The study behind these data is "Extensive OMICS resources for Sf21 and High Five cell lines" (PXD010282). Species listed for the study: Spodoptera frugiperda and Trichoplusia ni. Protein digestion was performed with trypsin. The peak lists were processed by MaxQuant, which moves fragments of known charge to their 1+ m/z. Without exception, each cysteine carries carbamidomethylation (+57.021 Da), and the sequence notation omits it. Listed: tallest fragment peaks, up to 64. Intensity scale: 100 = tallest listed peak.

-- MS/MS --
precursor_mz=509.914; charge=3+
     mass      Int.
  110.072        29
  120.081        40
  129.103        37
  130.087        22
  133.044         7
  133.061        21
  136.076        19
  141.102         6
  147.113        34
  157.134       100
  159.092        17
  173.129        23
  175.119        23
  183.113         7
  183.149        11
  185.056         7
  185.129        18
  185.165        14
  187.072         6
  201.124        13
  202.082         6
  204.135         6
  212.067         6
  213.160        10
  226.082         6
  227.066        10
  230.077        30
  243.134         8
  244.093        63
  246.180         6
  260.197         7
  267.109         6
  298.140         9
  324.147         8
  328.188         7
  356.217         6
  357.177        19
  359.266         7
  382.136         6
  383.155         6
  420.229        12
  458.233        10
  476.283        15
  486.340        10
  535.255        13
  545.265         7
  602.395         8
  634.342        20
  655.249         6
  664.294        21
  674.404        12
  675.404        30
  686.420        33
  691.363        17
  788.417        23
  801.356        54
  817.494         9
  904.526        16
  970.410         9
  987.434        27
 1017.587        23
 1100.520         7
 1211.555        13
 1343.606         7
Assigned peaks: 147.11: y1 +K | 260.20: y2 +L | 420.23: y3 +C | 535.26: y4 +D | 664.29: y5 +E | 801.36: y6 +H | 987.43: y7 +W | 1100.52: y8 +L | 1343.61: y10 +DQ | 185.13: b2 +AL | 129.10: y1-H2O | 130.09: y1-NH3 | 970.41: y7-NH3 | 1211.56: y9-NH3 | 157.13: a2 | 357.18: internal LDQ | 382.14: internal HED | 110.07: imm H | 133.04: imm C(cam) | 159.09: imm W
Likeliest peptide: ALDQLWHEDCLK - 0.99
Formula: C67H102N18O21S | Bond coverage: 9 of 11 | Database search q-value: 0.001 | Order not shown by the fragments: A1-L2, D3-Q4